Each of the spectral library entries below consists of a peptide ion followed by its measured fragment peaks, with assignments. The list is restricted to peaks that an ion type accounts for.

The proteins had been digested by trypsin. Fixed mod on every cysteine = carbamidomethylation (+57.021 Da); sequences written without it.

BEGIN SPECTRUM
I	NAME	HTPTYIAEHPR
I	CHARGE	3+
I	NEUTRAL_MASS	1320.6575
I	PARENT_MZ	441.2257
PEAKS
<409.236, 219> y3
<435.224, 514> prec-H2O^3
<538.275, 554> y4
<542.279, 275> y9^2
<582.262, 445> b5-H2O
<600.271, 499> b5
<609.308, 999> y5
<713.372, 274> b6
<722.406, 219> y6
<885.460, 165> y7
END SPECTRUM
Estimated probability: 0.99